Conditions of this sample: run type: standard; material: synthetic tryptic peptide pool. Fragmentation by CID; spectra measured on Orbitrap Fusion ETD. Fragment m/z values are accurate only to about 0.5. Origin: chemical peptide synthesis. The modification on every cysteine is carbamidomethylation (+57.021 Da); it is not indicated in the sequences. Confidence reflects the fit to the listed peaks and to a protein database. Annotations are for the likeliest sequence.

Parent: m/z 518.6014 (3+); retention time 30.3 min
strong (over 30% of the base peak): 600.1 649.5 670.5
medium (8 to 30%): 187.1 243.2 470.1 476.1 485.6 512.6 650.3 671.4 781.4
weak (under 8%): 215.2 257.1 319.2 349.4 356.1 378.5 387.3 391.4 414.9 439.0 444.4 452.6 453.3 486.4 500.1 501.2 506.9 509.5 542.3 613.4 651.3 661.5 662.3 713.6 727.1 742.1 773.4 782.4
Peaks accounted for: 187.1 a2 | 215.2 b2 | 319.2 y3 | 387.3 b7++ | 391.4 y7++ | 485.6 y9++ | 512.6 prec-H2O+++ | 613.4 y11++ | 670.5 y12++ | 727.1 y13++ | 773.4 b7 | 781.4 y7 | 782.4 y7 isotope
Putative IDs:
* TLNKQGMMMSIATK - 99%
PTMs: none; Molecular formula: C64H116N18O20S3; Calculated mass: 1552.7775 Da; Bonds covered: 6 of 13; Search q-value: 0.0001; Precursor neutral mass: 1552.782 Da; Stretches of unproven order: K4-Q5, G6-M7, M8-I11, A12-K14